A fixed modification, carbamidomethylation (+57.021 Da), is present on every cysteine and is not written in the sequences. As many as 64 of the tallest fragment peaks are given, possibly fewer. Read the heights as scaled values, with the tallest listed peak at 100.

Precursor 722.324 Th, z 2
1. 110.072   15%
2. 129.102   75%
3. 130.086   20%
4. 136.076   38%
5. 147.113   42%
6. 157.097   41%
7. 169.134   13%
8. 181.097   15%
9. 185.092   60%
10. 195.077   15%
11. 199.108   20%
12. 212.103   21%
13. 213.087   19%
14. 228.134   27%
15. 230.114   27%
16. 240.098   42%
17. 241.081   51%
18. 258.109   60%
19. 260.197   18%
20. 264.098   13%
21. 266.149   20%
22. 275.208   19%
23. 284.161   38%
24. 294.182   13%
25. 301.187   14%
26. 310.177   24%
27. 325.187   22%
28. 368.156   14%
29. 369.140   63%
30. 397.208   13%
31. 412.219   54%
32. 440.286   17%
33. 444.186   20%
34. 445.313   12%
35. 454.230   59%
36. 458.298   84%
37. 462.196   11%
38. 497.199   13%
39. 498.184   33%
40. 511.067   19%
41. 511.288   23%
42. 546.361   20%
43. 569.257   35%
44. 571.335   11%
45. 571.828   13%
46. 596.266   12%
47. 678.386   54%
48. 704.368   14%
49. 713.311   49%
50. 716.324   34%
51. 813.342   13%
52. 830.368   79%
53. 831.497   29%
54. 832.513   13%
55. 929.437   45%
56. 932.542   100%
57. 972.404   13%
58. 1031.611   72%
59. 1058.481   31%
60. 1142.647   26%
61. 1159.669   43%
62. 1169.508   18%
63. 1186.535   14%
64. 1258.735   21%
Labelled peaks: 147.113 (y1), 310.177 (y2), 397.208 (y3), 454.230 (y4), 569.257 (y5), 716.324 (y6), 830.368 (y7), 929.437 (y8), 1058.481 (y9), 1186.535 (y10), 258.109 (b2), 129.102 (y1-H2O), 130.086 (y1-NH3), 813.342 (y7-NH3), 1169.508 (y10-NH3), 240.098 (b2-H2O), 241.081 (b2-NH3), 368.156 (b3-H2O), 369.140 (b3-NH3), 497.199 (b4-H2O), 498.184 (b4-NH3), 596.266 (b5-H2O), 972.404 (b8-H2O), 230.114 (a2), 136.076 (immonium Y)
Candidate sequences:
1) QEQEVNFDGSYK: 0.99
Chemical formula: C62H90N16O24; Calculated mass: 1442.6314 Da; Cleavages seen: 10 of 11; Protein: Uncharacterized protein (GEV33_012712, A0A8J6H8K1); Stretches of unproven order: Q1-E2
Probably co-isolated: SPVQVTGEVTGLKK/2 at m/z 721.91, with 185.092 (b2), 275.208 (y2), 284.161 (b3), 412.219 (b4), 445.313 (y4), 511.288 (b5), 546.361 (y5), 831.497 (y8), 932.542 (y9), 1031.611 (y10), 1159.669 (y11), 1258.735 (y12)

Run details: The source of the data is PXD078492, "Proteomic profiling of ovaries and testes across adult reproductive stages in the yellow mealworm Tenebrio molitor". Species of origin: Tenebrio molitor. Recorded for this sample: material: ovary; time: 1 days post-eclosion. For digestion, trypsin was used. Instrument: Q Exactive HF; fragmentation: HCD.